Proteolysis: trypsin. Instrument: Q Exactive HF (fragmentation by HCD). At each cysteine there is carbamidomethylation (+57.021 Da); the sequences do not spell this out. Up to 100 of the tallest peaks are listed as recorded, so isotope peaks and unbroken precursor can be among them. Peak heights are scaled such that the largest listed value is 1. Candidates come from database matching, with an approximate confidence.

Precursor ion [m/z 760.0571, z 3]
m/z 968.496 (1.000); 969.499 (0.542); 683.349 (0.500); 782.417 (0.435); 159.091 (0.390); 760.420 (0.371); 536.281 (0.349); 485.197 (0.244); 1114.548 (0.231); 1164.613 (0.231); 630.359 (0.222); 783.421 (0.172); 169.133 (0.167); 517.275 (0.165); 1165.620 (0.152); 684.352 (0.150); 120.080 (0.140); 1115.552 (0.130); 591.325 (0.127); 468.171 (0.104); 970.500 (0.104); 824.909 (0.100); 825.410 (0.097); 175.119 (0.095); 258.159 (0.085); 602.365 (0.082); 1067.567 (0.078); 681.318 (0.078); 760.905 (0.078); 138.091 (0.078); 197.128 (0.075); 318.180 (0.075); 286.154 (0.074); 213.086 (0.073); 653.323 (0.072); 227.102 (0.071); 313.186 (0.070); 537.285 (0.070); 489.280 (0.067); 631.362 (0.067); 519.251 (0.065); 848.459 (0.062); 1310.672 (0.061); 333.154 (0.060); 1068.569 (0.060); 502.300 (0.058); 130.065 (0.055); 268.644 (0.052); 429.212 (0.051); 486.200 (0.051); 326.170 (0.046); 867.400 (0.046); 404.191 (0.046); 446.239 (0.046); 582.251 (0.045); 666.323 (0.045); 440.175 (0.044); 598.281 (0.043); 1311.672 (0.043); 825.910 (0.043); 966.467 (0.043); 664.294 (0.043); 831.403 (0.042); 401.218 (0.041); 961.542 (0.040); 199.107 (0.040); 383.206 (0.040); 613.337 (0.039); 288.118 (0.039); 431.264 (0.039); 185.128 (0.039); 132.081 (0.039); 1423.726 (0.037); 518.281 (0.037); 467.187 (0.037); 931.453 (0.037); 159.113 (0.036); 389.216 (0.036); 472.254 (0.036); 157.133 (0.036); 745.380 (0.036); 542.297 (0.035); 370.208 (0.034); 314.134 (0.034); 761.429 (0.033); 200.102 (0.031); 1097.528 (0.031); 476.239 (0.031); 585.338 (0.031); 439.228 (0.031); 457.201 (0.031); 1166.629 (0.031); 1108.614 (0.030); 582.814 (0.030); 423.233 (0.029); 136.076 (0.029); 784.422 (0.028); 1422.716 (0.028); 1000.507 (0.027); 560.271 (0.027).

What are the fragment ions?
[(175.119, "y(1)"), (439.228, "y(3)"), (536.281, "y(4)"), (268.644, "y(4)++"), (683.349, "y(5)"), (782.417, "y(6)"), (968.496, "y(7)"), (1067.567, "y(8)"), (1164.613, "y(9)"), (582.814, "y(9)++"), (1422.716, "y(12)"), (824.909, "y(14)++"), (185.128, "b(2)"), (313.186, "b(3)"), (370.208, "b(4)"), (517.275, "b(5)"), (630.359, "b(6)"), (1000.507, "b(10)"), (1114.548, "b(11)"), (1310.672, "b(13)"), (519.251, "y(4)-NH3"), (666.323, "y(5)-NH3"), (476.239, "y(7)-NH3++"), (613.337, "b(6)-NH3"), (1097.528, "b(11)-NH3"), (157.133, "a(2)"), (489.280, "a(5)"), (602.365, "a(6)"), (169.133, "internal PV-CO"), (197.128, "internal PV"), (199.107, "internal PT"), (200.102, "internal AQ"), (227.102, "internal PE"), (258.159, "internal VW-CO"), (286.154, "internal VW"), (314.134, "internal PES"), (318.180, "internal GFI"), (333.154, "internal QGF"), (383.206, "internal PVW"), (404.191, "internal AQGF"), (446.239, "internal QGFI"), (485.197, "internal PESGN"), (582.251, "internal PESGNP"), (120.080, "F immonium"), (136.076, "Y immonium"), (159.091, "W immonium"), (486.200, "internal PESGN isotope"), (518.281, "b(5) isotope"), (537.285, "y(4) isotope"), (631.362, "b(6) isotope"), (684.352, "y(5) isotope"), (783.421, "y(6) isotope"), (784.422, "y(6) 2nd isotope"), (825.410, "y(14)++ isotope"), (825.910, "y(14)++ 2nd isotope"), (969.499, "y(7) isotope"), (970.500, "y(7) 2nd isotope"), (1068.569, "y(8) isotope"), (1115.552, "b(11) isotope"), (1165.620, "y(9) isotope"), (1166.629, "y(9) 2nd isotope"), (1311.672, "b(13) isotope"), (1423.726, "y(12) isotope")]

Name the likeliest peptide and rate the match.
LAQGFIPESGNPVWVFPTYR
ID confidence: near certain, 99%

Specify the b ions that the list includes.
b2, b3, b4, b5, b6, b10, b11 and b13.

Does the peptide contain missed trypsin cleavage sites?
Missed cleavages: none.